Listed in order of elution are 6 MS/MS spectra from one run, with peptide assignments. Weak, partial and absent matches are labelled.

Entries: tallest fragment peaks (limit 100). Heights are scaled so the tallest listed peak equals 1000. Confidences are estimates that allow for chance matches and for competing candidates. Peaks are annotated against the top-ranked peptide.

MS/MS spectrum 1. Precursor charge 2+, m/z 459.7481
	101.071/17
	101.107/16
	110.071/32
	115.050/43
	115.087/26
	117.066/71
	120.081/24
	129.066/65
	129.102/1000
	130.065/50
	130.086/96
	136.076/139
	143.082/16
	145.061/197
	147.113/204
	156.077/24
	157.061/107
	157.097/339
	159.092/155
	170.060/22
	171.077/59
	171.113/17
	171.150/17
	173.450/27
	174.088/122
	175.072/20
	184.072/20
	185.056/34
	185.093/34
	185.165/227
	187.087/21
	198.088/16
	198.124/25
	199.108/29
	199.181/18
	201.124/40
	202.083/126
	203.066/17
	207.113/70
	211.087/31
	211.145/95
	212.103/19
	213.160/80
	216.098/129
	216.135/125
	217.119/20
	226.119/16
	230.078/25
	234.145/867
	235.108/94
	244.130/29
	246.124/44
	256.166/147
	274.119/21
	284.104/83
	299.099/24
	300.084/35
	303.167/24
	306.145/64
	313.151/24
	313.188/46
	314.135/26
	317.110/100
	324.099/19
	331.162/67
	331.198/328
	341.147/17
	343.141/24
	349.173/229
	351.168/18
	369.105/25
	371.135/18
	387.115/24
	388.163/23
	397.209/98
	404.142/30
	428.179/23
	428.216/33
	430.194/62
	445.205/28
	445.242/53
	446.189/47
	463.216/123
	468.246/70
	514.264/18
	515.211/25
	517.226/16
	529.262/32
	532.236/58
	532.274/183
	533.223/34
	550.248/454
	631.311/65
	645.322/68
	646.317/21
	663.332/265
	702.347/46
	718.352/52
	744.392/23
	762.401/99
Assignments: y1 +K 147.113; y2 +S 234.145; y3 +N[Deamidated] 349.173; y4 +N 463.216; y5 +S 550.248; y6 +L 663.332; y7 +V 762.401; b2 +GV 157.097; b3 +V 256.166; y1-NH3 130.086; y2-H2O 216.135; y2-NH3 217.119; y3-H2O 331.162; y4-H2O 445.205; y4-NH3 446.189; y5-H2O 532.236; y5-NH3 533.223; y6-H2O 645.322; y7-H2O 744.392; a2 129.102; int SN-CO 174.088; int N[Deamidated]S-CO 175.072; int SN-H2O 184.072; int N[Deamidated]S-H2O 185.056; int VL-CO 185.165; int LS 201.124; int SN 202.083; int N[Deamidated]S 203.066; int VL 213.160; int NN[Deamidated] 230.078; int SNN[Deamidated]-H2O 299.099; int SNN[Deamidated] 317.110; int SNN[Deamidated]S 404.142; int LSNN[Deamidated] 430.194; K immonium 101.107
Hits:
#1 GVVLSNN[Deamidated]SK: confident, 98%
Error: -0.2 ppm | Protein match: Fusobacterium outer membrane protein family (HMPREF0397_1154, D5RD69)

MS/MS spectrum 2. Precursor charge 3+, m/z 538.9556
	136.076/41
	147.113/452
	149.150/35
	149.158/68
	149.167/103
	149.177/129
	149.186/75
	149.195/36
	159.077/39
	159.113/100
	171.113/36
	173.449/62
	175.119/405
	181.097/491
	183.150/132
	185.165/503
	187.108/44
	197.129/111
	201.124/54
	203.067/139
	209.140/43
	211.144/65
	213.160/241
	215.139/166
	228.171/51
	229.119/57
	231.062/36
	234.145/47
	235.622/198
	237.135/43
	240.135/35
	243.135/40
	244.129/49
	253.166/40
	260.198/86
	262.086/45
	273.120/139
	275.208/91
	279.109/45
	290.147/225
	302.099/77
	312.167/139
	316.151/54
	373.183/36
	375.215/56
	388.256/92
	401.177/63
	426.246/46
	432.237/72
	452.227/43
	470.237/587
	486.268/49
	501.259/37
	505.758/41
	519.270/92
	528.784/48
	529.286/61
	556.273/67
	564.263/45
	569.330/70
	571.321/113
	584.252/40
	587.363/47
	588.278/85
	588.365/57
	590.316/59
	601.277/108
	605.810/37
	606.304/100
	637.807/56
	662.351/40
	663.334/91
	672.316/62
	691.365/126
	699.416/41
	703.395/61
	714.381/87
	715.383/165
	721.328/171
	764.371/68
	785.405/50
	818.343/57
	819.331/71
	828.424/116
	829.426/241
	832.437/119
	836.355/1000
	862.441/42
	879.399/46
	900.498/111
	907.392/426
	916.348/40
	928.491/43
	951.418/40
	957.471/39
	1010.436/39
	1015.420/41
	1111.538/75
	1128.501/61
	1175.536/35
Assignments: y1 +K 147.113; y2 +I 260.198; y4 +GA 388.256; y6 +SN[Deamidated] 590.316; y7 +T 691.365; y8 +H 828.424; y9 +E 957.471; y11 +AM[Oxidation] 1175.536; y11 2+ 588.278; y12 2+ +V 637.807; b2 +KV 228.171; y11-CH4SO 1111.538; y11-CH4SO 2+ 556.273; y12-CH4SO 2+ 605.810; b2-NH3 211.144
Hits:
#1 KVIVAM[Oxidation]EHTSN[Deamidated]GAIK: probable, 90%
Error: +0.2 ppm | Protein match: 3-oxoacid CoA-transferase, B subunit (dxnH2, D5RCS1)

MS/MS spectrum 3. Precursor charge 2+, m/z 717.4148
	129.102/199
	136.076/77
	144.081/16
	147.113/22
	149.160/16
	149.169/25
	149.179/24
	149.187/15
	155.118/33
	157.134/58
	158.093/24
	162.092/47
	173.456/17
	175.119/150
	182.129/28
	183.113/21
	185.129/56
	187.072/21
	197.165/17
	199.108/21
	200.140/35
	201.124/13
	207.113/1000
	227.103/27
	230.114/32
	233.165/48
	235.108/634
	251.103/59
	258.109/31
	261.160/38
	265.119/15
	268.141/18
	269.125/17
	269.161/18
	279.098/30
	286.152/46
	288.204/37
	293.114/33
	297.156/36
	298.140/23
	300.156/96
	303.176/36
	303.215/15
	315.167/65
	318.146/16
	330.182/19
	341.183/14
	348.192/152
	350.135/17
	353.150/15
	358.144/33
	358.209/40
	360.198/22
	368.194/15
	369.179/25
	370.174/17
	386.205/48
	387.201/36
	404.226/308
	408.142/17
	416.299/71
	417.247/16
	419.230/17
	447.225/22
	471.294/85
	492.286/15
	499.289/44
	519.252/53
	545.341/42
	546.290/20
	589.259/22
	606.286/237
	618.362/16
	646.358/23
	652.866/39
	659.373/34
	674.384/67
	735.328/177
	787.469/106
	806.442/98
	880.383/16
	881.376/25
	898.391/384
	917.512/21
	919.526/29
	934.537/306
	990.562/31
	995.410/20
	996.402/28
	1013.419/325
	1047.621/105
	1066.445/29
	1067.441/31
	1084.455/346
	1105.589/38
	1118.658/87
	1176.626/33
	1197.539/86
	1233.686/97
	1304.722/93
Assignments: y1 +K 147.113; y2 +R 303.215; y3 +L 416.299; y4 +E 545.341; y5 +E 674.384; y6 +I 787.469; y7 +F 934.537; y8 +I 1047.621; y9 +A 1118.658; y10 +D 1233.686; y11 +A 1304.722; y11 2+ 652.866; b2 +KA 200.140; b3 +D 315.167; b4 +A 386.205; b5 +I 499.289; b6 +F 646.358; y1-H2O 129.102; y7-NH3 917.512; b2-H2O 182.129; b2-NH3 183.113; b3-H2O 297.156; b3-NH3 298.140; b4-H2O 368.194; b4-NH3 369.179; a4 358.209; a5 471.294; a6 618.362
Hits:
#1 KADAIFIEELRK selected as M+1: confident, 99%
Protein match: GMP synthase [glutamine-hydrolyzing] (guaA, D5RB99)

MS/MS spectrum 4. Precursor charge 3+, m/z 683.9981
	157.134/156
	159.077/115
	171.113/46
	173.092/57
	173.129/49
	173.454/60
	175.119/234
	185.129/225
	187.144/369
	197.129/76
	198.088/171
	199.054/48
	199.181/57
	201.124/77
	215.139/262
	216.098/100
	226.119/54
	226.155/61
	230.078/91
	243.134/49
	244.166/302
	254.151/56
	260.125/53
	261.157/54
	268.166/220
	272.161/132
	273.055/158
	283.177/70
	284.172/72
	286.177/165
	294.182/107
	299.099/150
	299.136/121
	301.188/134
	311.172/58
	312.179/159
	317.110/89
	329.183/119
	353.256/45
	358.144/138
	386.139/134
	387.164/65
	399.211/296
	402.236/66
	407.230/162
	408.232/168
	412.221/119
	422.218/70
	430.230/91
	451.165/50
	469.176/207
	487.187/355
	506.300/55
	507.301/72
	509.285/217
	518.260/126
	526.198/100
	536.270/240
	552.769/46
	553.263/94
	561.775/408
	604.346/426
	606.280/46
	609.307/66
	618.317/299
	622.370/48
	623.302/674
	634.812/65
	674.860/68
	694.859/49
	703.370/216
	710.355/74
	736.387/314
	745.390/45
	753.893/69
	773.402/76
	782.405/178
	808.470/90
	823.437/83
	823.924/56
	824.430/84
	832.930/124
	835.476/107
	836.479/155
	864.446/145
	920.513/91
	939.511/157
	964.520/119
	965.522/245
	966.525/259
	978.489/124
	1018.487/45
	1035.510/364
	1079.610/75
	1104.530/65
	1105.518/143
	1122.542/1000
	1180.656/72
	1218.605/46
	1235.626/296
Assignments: y1 +R 175.119; y2 +H 312.179; y3 +S 399.211; y4 +H 536.270; y5 +S 623.302; y6 +I 736.387; y7 +Q 864.446; y8 +N 978.489; y9 +G 1035.510; y9 2+ 518.260; y10 +S 1122.542; y10 2+ 561.775; y11 +I 1235.626; y11 2+ 618.317; y12 2+ +L 674.860; y13 2+ +G 703.370; y14 2+ +T 753.893; y15 2+ +G 782.405; y16 2+ +T 832.930; b2 +C[Pyro-carbamidomethyl]E 273.055; b3 +I 386.139; b4 +T 487.187; y4-NH3 2+ 260.125; y5-NH3 606.280; y9-NH3 1018.487; y10-H2O 1104.530; y10-NH3 1105.518; y10-H2O 2+ 552.769; y10-NH3 2+ 553.263; y11-NH3 1218.605; y11-H2O 2+ 609.307; y13-NH3 2+ 694.859; y15-H2O 2+ 773.402; y16-H2O 2+ 823.924; b4-H2O 469.176; b5-H2O 526.198; a3 358.144; int TG 159.077; int GL 171.113; int IS-CO 173.129; int IT-CO 187.144; int IT-H2O 197.129; int GTG-H2O 198.088; int IS 201.124; int IT 215.139; int GTG 216.098; int EI 243.134; int ITG-H2O 254.151; int ITG 272.161; int QIS-H2O 311.172; int QIS 329.183; int SGNQ 387.164; y16-H2O 2+ M+1 824.430
Hits:
#1 C[Pyro-carbamidomethyl]EITGTGLISGNQISHSHR: likely, 75%

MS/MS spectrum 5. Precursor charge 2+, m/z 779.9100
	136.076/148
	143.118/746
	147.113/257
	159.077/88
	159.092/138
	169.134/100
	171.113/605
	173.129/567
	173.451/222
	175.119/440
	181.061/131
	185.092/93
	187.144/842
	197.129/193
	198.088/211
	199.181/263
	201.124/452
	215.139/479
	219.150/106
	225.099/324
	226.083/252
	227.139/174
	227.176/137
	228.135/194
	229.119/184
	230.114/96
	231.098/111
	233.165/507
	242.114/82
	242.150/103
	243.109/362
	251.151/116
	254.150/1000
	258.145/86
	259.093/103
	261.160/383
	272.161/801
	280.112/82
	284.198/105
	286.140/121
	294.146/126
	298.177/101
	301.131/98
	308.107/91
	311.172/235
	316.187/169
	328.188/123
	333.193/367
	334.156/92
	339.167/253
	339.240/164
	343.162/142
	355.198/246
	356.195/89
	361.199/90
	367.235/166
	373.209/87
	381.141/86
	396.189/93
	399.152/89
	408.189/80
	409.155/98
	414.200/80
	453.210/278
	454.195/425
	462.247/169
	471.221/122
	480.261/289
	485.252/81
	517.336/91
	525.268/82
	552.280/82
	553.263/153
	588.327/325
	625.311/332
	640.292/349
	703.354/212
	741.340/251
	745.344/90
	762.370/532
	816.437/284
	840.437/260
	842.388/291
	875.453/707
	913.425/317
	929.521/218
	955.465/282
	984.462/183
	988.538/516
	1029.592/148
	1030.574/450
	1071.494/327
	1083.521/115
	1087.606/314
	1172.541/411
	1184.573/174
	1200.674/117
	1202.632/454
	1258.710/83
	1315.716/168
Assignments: y1 +R 175.119; y2 +W 361.199; y3 +T 462.247; y4 +Y 625.311; y5 +H 762.370; y6 +L 875.453; y7 +I 988.538; y8 +V 1087.606; y9 +D 1202.632; y10 +I 1315.716; b2 +QN 243.109; b3 +I 356.195; b4 +D 471.221; y5-NH3 745.344; b2-H2O 225.099; b2-NH3 226.083; b3-NH3 339.167; b4-H2O 453.210; b4-NH3 454.195; b5-H2O 552.280; b5-NH3 553.263; int IDV 328.188; int NID 343.162; Y immonium 136.076; W immonium 159.092
Hits:
#1 QNIDVILHYTWR selected as M+1: confident, 99%
Protein match: Fusobacterium outer membrane protein family (HMPREF0397_1154, D5RD69)

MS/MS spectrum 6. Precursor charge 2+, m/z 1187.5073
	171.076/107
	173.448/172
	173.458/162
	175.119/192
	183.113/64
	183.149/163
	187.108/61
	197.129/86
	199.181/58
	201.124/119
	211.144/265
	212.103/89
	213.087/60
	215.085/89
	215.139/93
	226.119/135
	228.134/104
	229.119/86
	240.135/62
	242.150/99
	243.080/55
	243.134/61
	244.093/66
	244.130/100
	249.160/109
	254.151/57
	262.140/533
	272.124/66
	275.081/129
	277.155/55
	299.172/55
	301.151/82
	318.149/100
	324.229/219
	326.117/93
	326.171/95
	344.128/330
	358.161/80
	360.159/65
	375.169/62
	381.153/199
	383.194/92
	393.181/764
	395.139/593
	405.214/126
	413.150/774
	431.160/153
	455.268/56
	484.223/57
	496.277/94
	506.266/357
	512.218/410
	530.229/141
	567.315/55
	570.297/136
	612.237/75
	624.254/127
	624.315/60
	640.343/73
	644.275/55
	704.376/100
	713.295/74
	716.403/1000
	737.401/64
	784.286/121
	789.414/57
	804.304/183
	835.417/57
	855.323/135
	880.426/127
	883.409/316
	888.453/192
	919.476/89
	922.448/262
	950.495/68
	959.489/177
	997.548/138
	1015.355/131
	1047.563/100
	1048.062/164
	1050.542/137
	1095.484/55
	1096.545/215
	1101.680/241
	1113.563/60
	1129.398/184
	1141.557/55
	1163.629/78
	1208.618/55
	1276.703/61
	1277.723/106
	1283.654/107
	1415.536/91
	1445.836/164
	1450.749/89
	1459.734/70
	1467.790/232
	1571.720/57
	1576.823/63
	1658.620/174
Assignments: y2 +DK 262.140; y3 +M 393.181; y4 +I 506.266; y6 +PL 716.403; y8 +GD 888.453; y9 +A 959.489; y10 +H 1096.545; b2 +C[Pyro-carbamidomethyl]V 243.080; b3 +T 344.128; b4 +S 431.160; b5 +V 530.229; b6 +N 644.275; b7 +C[Carbamidomethyl] 804.304; b12 1415.536; b15 +AGD 1658.620; y2-H2O 244.130; y3-H2O 375.169; b3-H2O 326.117; b4-H2O 413.150; b5-H2O 512.218; a2 215.085; int AGD 244.093; int SVN 301.151; int PLI 324.229; int DPL 326.171; int IMD 360.159; int HAGD 381.153; int GDPL 383.194; int PLIM 455.268; int PLIMD 570.297
Hits:
#1 C[Pyro-carbamidomethyl]VTSVNC[Carbamidomethyl]AC[Carbamidomethyl]GWHAGDPLIMDK: likely, 75%

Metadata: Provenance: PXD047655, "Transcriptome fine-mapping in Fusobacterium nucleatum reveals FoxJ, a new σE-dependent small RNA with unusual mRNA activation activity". Sample origin: Fusobacterium nucleatum subsp. nucleatum ATCC 23726. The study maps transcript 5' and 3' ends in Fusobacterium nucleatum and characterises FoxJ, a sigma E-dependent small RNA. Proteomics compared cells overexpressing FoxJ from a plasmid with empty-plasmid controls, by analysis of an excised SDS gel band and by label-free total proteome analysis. Recorded for this sample: strain: ATCC 23726; material: cells; genome: NZ_CP028109.1. The proteins underwent trypsin digestion. Acquisition: HCD on Orbitrap Fusion.